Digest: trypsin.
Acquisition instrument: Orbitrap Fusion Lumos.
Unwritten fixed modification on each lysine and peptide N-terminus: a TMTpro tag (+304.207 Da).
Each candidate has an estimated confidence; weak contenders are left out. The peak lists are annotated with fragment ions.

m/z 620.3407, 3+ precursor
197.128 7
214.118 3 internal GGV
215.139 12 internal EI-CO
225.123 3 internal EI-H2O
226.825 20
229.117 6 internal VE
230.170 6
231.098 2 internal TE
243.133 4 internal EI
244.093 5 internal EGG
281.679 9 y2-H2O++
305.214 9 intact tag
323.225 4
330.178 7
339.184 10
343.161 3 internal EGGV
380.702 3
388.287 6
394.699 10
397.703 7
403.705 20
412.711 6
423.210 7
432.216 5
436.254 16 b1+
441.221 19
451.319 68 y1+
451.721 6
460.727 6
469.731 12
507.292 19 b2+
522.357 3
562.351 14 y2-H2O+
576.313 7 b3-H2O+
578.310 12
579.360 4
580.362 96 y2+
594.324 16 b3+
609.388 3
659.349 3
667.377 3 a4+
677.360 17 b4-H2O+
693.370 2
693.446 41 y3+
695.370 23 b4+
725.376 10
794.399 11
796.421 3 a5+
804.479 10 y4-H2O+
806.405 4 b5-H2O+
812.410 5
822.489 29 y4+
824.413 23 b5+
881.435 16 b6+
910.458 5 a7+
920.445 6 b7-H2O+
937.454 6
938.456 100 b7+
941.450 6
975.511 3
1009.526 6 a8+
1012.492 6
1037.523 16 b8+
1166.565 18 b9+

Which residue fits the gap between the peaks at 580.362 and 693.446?
They sit 113.084 apart, and that matches leucine or isoleucine (L/I) (residue mass 113.084).

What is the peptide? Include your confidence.
MASTEGGVEIEK (99%)

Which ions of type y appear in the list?
y1, y2, y3 and y4.

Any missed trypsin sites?
Missed sites: 0.

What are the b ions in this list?
b1, b2, b3, b4, b5, b6, b7, b8 and b9.

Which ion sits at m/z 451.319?
The peak at m/z 451.319 comes from y1+, that is, the last residue (K), charge 1+.